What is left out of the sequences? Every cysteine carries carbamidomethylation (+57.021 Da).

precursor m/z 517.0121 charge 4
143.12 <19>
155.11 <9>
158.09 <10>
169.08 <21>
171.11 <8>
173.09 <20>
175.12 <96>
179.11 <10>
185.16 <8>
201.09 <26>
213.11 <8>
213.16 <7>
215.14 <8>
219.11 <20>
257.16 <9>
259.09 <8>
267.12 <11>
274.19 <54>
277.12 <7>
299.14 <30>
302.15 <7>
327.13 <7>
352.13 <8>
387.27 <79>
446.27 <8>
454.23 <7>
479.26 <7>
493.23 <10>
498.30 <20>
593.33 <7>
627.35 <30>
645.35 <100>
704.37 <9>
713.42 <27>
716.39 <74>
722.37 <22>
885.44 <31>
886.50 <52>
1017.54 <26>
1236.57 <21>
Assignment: TKYSLEYYMGLAEELVR
Est. probability: 99%
PTMs: none
Calculated mass: 2064.0238 Da
Explained intensity: 84%
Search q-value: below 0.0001
Measured neutral mass: 2064.019 Da
Order not shown by the fragments: T1-L5
Annotation:
m/z 645.35: y5+
m/z 175.12: y1+
m/z 387.27: y3+
m/z 716.39: y6+
m/z 274.19: y2+
m/z 886.50: y8+
m/z 885.44: b7+
m/z 627.35: y5-H2O+
m/z 299.14: int. YY-CO
m/z 1017.54: y9+
m/z 201.09: int. AE
m/z 722.37: b6+
m/z 1236.57: b10+
m/z 498.30: y4-H2O+
m/z 173.09: int. AE-CO
m/z 143.12: int. GL-CO
m/z 158.09: y1-NH3+
m/z 257.16: y2-NH3+
m/z 704.37: b6-H2O+
m/z 352.13: int. YMG
m/z 259.09: int. EE
m/z 185.16: int. LV-CO
m/z 171.11: int. GL
m/z 593.33: b5+
m/z 302.15: int. MGL
m/z 213.16: int. LV
m/z 327.13: int. YY

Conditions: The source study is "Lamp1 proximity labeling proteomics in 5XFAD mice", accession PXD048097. The biological material was derived from Mus musculus. Sample details: treatment: proximity labeling with Lamp1 bait. The protease here was trypsin. Mass spectrometer Q Exactive, fragmentation HCD.